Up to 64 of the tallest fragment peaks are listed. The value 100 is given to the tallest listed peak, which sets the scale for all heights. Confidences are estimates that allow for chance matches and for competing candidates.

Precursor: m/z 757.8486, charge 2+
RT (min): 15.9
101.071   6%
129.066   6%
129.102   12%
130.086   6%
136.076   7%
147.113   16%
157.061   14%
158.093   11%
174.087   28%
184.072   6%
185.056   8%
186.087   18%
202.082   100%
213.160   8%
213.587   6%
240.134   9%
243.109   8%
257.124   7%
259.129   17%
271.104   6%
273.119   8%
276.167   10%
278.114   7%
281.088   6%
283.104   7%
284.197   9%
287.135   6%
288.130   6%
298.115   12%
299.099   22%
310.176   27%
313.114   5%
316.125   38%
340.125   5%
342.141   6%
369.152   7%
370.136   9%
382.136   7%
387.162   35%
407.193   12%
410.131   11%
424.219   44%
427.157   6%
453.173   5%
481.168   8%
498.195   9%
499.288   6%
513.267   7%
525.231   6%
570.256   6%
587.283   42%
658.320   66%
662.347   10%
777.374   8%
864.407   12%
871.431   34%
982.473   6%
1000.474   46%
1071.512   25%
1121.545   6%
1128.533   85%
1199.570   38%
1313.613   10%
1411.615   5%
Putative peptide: NSNAGAENVAYNYK 99%
Calculated monoisotopic mass: 1513.6797 Da
Precursor mass error: +1.9 ppm
Backbone bonds with an ion: 11 of 13
Measured neutral mass: 1513.683 Da
Residues the ladder does not order: N1-S2, N8-V9
Matched peaks: 202.08 is b2 | 1128.53 is y10 | 658.32 is y5 | 1000.47 is y8 | 424.22 is y3 | 587.28 is y4 | 316.13 is b3 | 1199.57 is y11 | 387.16 is b4 | 871.43 is y7 | 174.09 is a2 | 310.18 is y2 | 1071.51 is y9 | 299.10 is b3-NH3 | 186.09 is int NA | 147.11 is y1 | 407.19 is y3-NH3 | 298.12 is b3-H2O | 129.10 is y1-H2O | 158.09 is int NA-CO | 1313.61 is y12 | 498.20 is b6-NH3 | 370.14 is b4-NH3 | 185.06 is b2-NH3 | 273.12 is int SNA | 243.11 is int NAG | 278.11 is int YN | 136.08 is imm Y | 369.15 is b4-H2O | 427.16 is b5-NH3 | 184.07 is b2-H2O | 130.09 is y1-NH3 | 288.13 is a3 | 129.07 is int AG | 101.07 is int AG-CO | 982.47 is y8-H2O | 570.26 is y4-NH3

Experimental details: Source organism: Legionella pneumophila. The digestion used trypsin. The instrument was Q Exactive, and the fragmentation method was HCD.